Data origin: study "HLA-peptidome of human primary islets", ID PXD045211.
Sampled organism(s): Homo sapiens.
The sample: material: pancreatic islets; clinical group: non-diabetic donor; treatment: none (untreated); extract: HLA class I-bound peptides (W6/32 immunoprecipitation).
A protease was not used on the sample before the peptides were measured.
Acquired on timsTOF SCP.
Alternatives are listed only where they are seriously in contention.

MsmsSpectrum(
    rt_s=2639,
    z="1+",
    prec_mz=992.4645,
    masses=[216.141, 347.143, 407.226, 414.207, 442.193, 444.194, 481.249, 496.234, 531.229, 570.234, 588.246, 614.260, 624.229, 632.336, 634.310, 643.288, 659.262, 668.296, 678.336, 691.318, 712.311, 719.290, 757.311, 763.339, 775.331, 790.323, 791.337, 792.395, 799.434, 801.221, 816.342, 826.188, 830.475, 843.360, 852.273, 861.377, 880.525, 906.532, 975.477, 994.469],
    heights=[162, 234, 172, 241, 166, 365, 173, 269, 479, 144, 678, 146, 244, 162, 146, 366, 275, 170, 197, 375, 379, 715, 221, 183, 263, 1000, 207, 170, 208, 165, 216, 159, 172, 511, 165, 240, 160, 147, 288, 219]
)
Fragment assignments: [(347.143, "internal QMS"), (444.194, "b4+"), (531.229, "b5+"), (570.234, "b6-H2O+"), (588.246, "b6+"), (719.290, "b7+"), (790.323, "b8+"), (791.337, "y8-NH3+"), (843.360, "b9-H2O+"), (861.377, "b9+")]
ID: SPQMSGMAAL (0.99)
Elemental formula: C40H69N11O14S2 | Cleavages seen: 6 of 9 | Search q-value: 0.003 | Protein's organism: Homo sapiens